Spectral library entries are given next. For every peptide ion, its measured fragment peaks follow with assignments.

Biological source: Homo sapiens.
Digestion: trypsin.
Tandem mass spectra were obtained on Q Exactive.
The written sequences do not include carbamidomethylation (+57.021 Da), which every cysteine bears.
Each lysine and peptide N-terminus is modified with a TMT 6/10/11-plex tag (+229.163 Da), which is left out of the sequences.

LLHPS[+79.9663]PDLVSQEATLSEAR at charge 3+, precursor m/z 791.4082
110.0712:32.7 "Imm-H"
116.0701:6.3
120.0804:5.4
158.0918:6.1 "y(1)-17"
167.0814:27.2
175.1187:21.8 "y(1)"
176.1592:4.7
183.1488:4.2
185.0913:5.8 "int PD-28"
188.1591:5.6
195.0759:7.0
213.0869:19.9 "int PD"
216.0977:9.8 "int SQ"
229.1292:5.0 "y(2)-17"
230.1699:49.7 "tag ion"
235.1186:4.4 "int HP"
246.1558:24.6 "y(2)"
248.1805:13.6
264.1342:4.6
265.0575:13.3 "int PS[+79.9663]"
282.1081:6.1
284.1239:5.3
297.2018:9.3 "b(3)^2"
310.1028:35.8
315.2589:18.4 "a(1)"
326.1706:8.7 "int PDL"
343.2539:65.6 "b(1)"
345.1400:4.9 "int SQE"
376.2750:17.3
379.1600:11.4
380.2392:26.3 "b(5)-98^2"
395.1923:7.6
414.7664:4.1
423.1862:10.5
428.3430:11.8 "a(2)"
433.2961:9.2
456.3376:97.7 "b(2)"
462.2311:7.8 "y(4)"
464.2502:6.3
473.3287:5.8
477.1365:13.4 "int PS[+79.9663]PD"
484.2408:4.1
486.2786:32.8 "b(7)-98^2"
492.2460:4.7
495.2842:5.0
528.8220:4.5
529.3253:8.3
535.2670:13.3 "b(7)^2"
542.8223:4.6 "b(8)-98^2"
565.4014:35.0 "a(3)"
575.3140:6.3 "y(5)"
593.3962:100.0 "b(3)"
665.3464:6.3
676.3605:10.8 "y(6)"
731.3763:6.5
747.3984:20.9 "y(7)"
759.4709:9.3 "b(5)-98"
876.4391:17.5 "y(8)"
987.4748:5.5 "y(9)-17"
1004.5003:7.6 "y(9)"
1073.5179:5.5 "y(10)-18"
1091.5294:41.6 "y(10)"
1190.6028:11.8 "y(11)"
1303.6808:6.3 "y(12)"
ID confidence: firm

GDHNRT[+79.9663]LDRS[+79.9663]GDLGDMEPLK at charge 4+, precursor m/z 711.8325
110.0709:12.3 "Imm-H"
112.0862:5.9 "Imm-R-17"
136.0750:5.7
155.0810:8.4
158.1353:5.3
167.0806:5.5
175.1182:14.4
176.1594:11.9
181.0963:7.0
183.1489:11.2
188.1591:8.3
209.0913:5.4 "int EP-18"
219.1458:5.0
227.1015:4.7 "int EP"
230.1694:66.5 "tag ion"
238.1175:6.6
248.1801:12.3
293.7087:8.9 "y(3)^2"
309.1545:13.4
314.2038:4.8
330.2324:9.6
376.2743:100.0 "y(1)"
391.2390:8.3
402.2169:57.6 "b(2)"
446.7307:8.8 "b(6)-98^2"
457.2599:4.9
458.2804:6.3
463.3065:5.9
473.3269:53.2
489.3582:50.5 "y(2)"
506.5842:5.2
512.5878:4.9
531.2749:12.1
556.3658:9.4
560.7880:6.6 "b(8)-98^2"
578.3351:5.8
586.4106:78.4 "y(3)"
595.9569:7.9
601.6265:12.8
607.6304:5.2
607.9651:7.9
623.3339:5.4
627.4006:4.6
634.2864:8.5
641.3428:5.1
659.3339:11.9
662.8758:12.2
671.8819:6.8
684.4216:6.6
697.4441:8.4 "y(4)-18"
701.3307:5.6
715.4517:5.2 "y(4)"
750.8577:6.9
759.8674:6.6
760.3794:12.8
781.4763:4.5
831.4215:8.9
846.4919:4.9 "y(5)"
893.4235:6.4
901.9424:5.1
910.9455:5.8
946.4450:16.6
1074.4996:6.3
1157.5364:8.4
ID confidence: firm

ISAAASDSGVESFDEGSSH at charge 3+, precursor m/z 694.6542
110.0710:55.8 "Imm-H"
120.0804:29.9 "Imm-F"
136.0749:6.4
147.1124:6.9
156.0763:81.2 "y(1)"
157.0599:6.3
157.0963:5.1 "int GV"
171.0758:5.0
175.1183:11.1
176.1587:6.5
181.0598:6.0
185.0552:12.0 "int SD-18"
188.1588:6.2
199.0708:16.4 "int ES-18"
203.0656:9.6 "int SD"
207.1122:7.8
217.0815:12.7 "int ES"
225.0974:20.3 "y(2)-18"
230.1694:55.7 "tag ion"
241.0811:6.7
242.0762:6.3
243.1079:26.5 "y(2)"
244.0919:5.9
245.0764:13.3 "int DE"
256.0922:6.4
261.9714:5.8
263.1018:5.0 "int FD"
272.0870:10.5
315.2584:16.7 "a(1)"
330.1399:7.3 "y(3)"
343.2531:25.2 "b(1)"
345.1965:6.1
350.1336:5.5 "int SFD"
376.2744:27.9
387.1612:14.6 "y(4)"
430.2847:29.7 "b(2)"
473.3270:10.4 "a(3)"
477.3219:23.9
483.3118:6.7 "b(3)-18"
488.2816:5.9
498.1934:11.2 "y(5)-18"
501.3221:50.0 "b(3)"
516.2034:8.3 "y(5)"
529.3525:16.8
544.3630:10.5 "a(4)"
572.3586:100.0 "b(4)"
592.3485:28.8
615.4024:6.1 "a(5)"
631.2295:10.2 "y(6)"
643.3954:55.2 "b(5)"
658.3945:27.3
730.4274:12.4 "b(6)"
748.4406:7.6
774.3824:6.3
787.4368:21.4
845.4533:28.0 "b(7)"
856.4569:14.2
872.4533:7.0
874.4664:8.6
932.4853:12.5 "b(8)"
971.4980:10.0 "b(9)-18"
989.5070:22.8 "b(9)"
1003.5095:12.3
1130.5381:5.3
ID confidence: firm

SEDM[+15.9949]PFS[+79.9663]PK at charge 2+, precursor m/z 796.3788
110.0711:8.6
136.0755:4.3
159.1329:3.2
167.0812:3.1
169.0967:2.8
175.1188:5.5
175.1558:7.3
176.1593:12.7
183.1490:3.4
188.1591:10.7
230.1696:81.5 "tag ion"
248.1799:6.0
273.2112:3.5
289.2066:10.8 "a(1)"
313.2427:2.9
316.2002:2.6
317.2015:14.1 "b(1)"
360.2443:2.8
370.2283:3.4
376.2748:18.2 "y(1)"
385.2229:2.7
386.2585:3.4
418.2490:11.2 "a(2)"
446.2437:14.7 "b(2)"
463.2715:3.6
471.3116:2.8
473.3273:72.2 "y(2)"
487.2708:2.8
488.2742:3.6
489.2856:9.5
515.2651:3.9
533.2756:20.6 "a(3)"
542.3487:20.0 "y(3)-98"
543.2584:4.2 "b(3)-18"
560.3599:5.0
561.2704:100.0 "b(3)"
568.3279:3.6
644.3074:22.0 "b(4)-64"
689.4159:6.3 "y(4)-98"
699.4026:3.1
706.3829:5.0
708.3051:6.0 "b(4)"
715.3881:38.4
724.3929:19.9
741.3584:4.8 "b(5)-64"
747.3873:3.5 "precursor-98^2"
756.3917:2.9
784.4540:7.0
786.4689:15.2 "y(5)-98"
804.4804:5.5
826.4761:5.6
860.4322:8.0
869.5051:15.8
887.5167:5.4
888.4280:7.7 "b(6)-64"
957.4481:18.3
975.4557:5.9
984.5303:2.9
1021.4485:3.1 "b(7)-98"
1200.6083:3.8
1254.6292:3.8
1271.6437:7.7
1272.6444:9.7
1290.6538:4.4
ID confidence: firm

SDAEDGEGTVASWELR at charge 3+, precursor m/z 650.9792
113.0705:9.8
116.0701:8.7
120.0803:13.6
132.0799:5.8
136.0751:40.0
141.0654:9.5 "int GT-18"
156.1124:6.3
158.0918:18.1 "y(1)-17"
159.0759:16.3 "int GT"
159.0909:31.1 "Imm-W"
169.0598:8.0
170.0440:9.5
172.0961:20.8
173.1278:12.8 "int TV-28"
175.1182:56.1 "y(1)"
183.1118:6.0 "int TV-18"
187.0706:19.1 "int DA"
200.0908:11.1
201.1225:8.9 "int TV"
212.1383:9.3
227.0652:6.2
230.1692:36.3 "tag ion"
235.1066:12.8
240.1333:8.3
246.1224:9.9 "int SW-28"
271.1754:17.2 "y(2)-17"
274.1174:16.8 "int SW"
276.1654:32.9
288.2016:48.9 "y(2)"
316.1281:11.2 "int WE"
317.2010:11.5 "b(1)"
321.1056:15.9
327.1441:9.6
376.2746:15.3
403.1598:12.9 "int SWE"
417.2433:11.2 "y(3)"
432.2273:78.3 "b(2)"
447.3113:8.4
475.2693:7.5 "a(3)"
484.1703:7.1
503.2641:51.9 "b(3)"
576.3507:8.6
586.2969:6.2 "y(4)-17"
602.3658:8.3
603.3216:16.9 "y(4)"
604.3116:19.2 "a(4)"
632.3060:61.8 "b(4)"
690.3536:52.6 "y(5)"
729.3220:10.5 "b(5)-18"
738.3750:6.5
743.3806:8.5 "y(6)-18"
747.3326:76.4 "b(5)"
761.3907:100.0 "y(6)"
786.3373:8.4 "b(6)-18"
804.3534:62.4 "b(6)"
860.4583:31.6 "y(7)"
905.4007:14.0 "a(7)"
915.3882:7.1 "b(7)-18"
933.3954:26.3 "b(7)"
961.5065:5.7 "y(8)"
990.4161:20.9 "b(8)"
1018.5281:15.7 "y(9)"
1073.4518:22.5 "b(9)-18"
1091.4678:6.0 "b(9)"
ID confidence: firm